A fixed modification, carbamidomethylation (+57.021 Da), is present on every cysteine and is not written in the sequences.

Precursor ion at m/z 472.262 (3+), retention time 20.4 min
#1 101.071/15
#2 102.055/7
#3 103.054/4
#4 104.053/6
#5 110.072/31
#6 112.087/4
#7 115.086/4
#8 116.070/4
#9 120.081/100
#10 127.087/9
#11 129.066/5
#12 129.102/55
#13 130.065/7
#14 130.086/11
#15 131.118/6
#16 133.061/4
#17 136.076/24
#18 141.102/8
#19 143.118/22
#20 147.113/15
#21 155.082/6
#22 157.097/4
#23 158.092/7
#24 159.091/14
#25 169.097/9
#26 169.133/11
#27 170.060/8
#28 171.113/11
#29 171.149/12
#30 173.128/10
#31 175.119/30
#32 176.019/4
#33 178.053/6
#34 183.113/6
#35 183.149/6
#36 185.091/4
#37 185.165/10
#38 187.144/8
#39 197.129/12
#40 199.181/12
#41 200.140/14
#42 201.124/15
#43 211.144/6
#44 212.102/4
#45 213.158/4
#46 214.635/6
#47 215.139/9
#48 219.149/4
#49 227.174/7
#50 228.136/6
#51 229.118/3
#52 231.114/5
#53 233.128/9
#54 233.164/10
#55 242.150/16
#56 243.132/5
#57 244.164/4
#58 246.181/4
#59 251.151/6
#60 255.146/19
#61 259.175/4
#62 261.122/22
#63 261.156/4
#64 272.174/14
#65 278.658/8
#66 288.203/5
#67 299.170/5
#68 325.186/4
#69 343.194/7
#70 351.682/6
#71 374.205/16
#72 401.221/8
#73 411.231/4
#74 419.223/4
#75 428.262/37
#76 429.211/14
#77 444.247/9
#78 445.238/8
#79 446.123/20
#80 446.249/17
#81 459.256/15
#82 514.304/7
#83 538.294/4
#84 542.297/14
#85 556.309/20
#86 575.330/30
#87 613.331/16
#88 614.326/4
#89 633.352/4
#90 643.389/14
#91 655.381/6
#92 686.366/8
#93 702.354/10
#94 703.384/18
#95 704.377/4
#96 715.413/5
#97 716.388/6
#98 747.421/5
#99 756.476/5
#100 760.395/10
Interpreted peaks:
m/z 147.11: y1
m/z 459.26: y5
m/z 556.31: y6
m/z 278.66: y6^2
m/z 613.33: y7
m/z 760.40: y8
m/z 169.10: b2
m/z 429.21: b4
m/z 542.30: b5
m/z 655.38: b6
m/z 129.10: y1-H2O
m/z 130.09: y1-NH3
m/z 538.29: y6-H2O
m/z 141.10: a2
m/z 401.22: a4
m/z 514.30: a5
m/z 374.21: int PYI
m/z 120.08: immonium F
m/z 136.08: immonium Y
Interpretation: PAPYIIFGPPGTGK
Conf.: 0.99
Elemental formula: C69H103N15O17; Matched intensity: 32%; Bond coverage: 8 of 13; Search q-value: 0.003; Protein match: Helicase MOV-10 (MOV10, Q9HCE1); Neutral mass: 1413.764 Da; Residues whose order the peaks leave open: P1-A2, P3-Y4, P10-G13

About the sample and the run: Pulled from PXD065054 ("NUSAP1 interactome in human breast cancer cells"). The material is from Homo sapiens. Digestion: trypsin. Setup: Q Exactive HF, HCD.